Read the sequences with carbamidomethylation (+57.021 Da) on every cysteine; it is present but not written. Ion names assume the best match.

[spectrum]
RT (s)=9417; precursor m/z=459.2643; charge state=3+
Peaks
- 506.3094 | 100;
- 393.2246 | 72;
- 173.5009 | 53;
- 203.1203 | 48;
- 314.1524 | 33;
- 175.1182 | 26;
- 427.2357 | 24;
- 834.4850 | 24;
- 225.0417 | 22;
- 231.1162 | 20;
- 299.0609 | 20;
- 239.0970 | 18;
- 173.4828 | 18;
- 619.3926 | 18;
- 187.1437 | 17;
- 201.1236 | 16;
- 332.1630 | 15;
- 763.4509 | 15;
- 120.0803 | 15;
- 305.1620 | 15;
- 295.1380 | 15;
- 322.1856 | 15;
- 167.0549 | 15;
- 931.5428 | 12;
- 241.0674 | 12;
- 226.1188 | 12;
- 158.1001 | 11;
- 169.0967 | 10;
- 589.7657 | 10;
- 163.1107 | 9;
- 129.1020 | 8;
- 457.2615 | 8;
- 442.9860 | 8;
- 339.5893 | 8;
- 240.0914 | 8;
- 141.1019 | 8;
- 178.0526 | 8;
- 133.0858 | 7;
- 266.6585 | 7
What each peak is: 175.12: y1, 322.19: y2, 393.22: y3, 506.31: y4, 619.39: y5, 763.45: y7, 834.49: y8, 931.54: y9, 231.12: b2, 332.16: b3, 305.16: y2-17, 457.26: y9-18^2+, 314.15: b3-18, 427.24: b4-18, 203.12: a2, 141.10: int PA-28, 169.10: int PA, 201.12: int VT, 226.12: int PAG, 120.08: imm F
Peptide: MVTIPAGSILAFR (confidence 0.99)
Calculated monoisotopic mass: 1374.7693 Da
Cleavages seen: 10 of 12
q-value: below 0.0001
Source protein: Gasdermin-D (Gsdmd, Q9D8T2)
Observed mass: 1374.771 Da
Order not fixed by the main ion series: M1-V2, G7-S8

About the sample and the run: This sample is of Mus musculus origin. Proteins were subjected to digestion with trypsin. Peptides were fragmented with HCD and the spectra were recorded on Orbitrap Fusion Lumos.